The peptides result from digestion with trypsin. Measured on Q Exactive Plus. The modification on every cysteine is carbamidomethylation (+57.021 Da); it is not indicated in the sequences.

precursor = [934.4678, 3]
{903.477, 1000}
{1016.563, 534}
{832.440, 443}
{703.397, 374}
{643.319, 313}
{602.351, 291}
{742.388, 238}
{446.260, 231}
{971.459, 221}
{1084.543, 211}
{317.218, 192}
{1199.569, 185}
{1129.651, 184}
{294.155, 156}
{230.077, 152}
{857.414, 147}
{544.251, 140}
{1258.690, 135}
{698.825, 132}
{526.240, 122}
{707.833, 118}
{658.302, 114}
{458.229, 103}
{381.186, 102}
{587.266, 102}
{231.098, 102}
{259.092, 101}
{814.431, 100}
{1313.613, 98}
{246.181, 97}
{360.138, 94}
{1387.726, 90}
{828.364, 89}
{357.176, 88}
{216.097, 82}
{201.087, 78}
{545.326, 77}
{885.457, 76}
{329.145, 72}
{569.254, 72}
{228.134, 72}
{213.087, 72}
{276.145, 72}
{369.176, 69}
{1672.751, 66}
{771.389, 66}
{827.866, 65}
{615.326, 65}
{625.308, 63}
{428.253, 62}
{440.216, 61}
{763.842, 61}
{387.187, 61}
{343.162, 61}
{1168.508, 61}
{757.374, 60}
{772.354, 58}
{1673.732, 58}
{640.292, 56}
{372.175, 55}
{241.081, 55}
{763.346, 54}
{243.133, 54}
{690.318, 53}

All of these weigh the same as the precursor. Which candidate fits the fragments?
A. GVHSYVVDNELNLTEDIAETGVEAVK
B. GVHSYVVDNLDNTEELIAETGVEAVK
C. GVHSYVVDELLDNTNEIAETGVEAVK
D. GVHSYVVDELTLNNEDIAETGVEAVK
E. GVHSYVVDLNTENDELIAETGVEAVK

Final answer: B, GVHSYVVDNLDNTEELIAETGVEAVK. The matched b and y ions number 17 for A, 25 for B, 15 for C, 16 for D and 20 for E.

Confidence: 0.99
Peaks accounted for:
903.477: y9
1016.563: y10
832.440: y8
703.397: y7
643.319: b6
602.351: y6
742.388: b7
446.260: y4
971.459: b9
1084.543: b10
317.218: y3
1199.569: b11
1129.651: y11
294.155: b3
230.077: int. DN
857.414: b8
544.251: b5
1258.690: y12
698.825: b13-H2O^2
526.240: b5-H2O
707.833: b13^2
381.186: b4
231.098: int. TE
259.092: int. EE
814.431: y8-H2O
1313.613: b12
246.181: y2
360.138: int. TEE
1387.726: y13
828.364: b15-NH3^2
357.176: int. GVEA
216.097: int. NT
201.087: int. AE
545.326: y5
329.145: int. VDN
228.134: int. NL
213.087: int. TE-H2O
276.145: b3-H2O
1672.751: b15
827.866: b15-H2O^2
615.326: a6
625.308: b6-H2O
428.253: y4-H2O
763.842: b14-NH3^2
387.187: int. ETGV
343.162: int. DNL
772.354: b14^2
372.175: int. EEL
241.081: int. EE-H2O
763.346: b14-H2O^2
243.133: int. EL